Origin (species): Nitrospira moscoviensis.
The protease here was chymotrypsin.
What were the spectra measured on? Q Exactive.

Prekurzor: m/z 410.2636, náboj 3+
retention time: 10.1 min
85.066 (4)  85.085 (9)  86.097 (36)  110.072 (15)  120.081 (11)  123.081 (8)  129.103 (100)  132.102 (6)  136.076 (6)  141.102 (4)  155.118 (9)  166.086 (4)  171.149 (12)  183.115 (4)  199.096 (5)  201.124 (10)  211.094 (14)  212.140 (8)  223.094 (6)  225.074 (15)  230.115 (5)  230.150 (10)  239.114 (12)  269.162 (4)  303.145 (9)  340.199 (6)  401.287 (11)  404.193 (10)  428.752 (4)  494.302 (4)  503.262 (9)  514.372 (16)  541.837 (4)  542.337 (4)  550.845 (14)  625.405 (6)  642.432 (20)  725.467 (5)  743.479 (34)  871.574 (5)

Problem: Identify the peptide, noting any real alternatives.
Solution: KAGTKTQIRII
Match confidence: 0.99
Alternatives: -

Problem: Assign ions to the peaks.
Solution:
- 86.097: imm(L/I)
- 743.479: y6
- 642.432: y5
- 514.372: y4
- 550.845: y10^2+
- 401.287: y3
- 120.081: b3-H2O^2+
- 132.102: y1
- 340.199: b4-H2O
- 625.405: y5-NH3
- 230.115: int AGT
- 725.467: y6-H2O
- 871.574: y7
- 183.115: b2-NH3
- 542.337: y10-H2O^2+ isotope
- 541.837: y10-H2O^2+

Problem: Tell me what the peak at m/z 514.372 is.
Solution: The m/z 514.372 peak is y4, meaning the last 4 residues (IRII), charge 1+.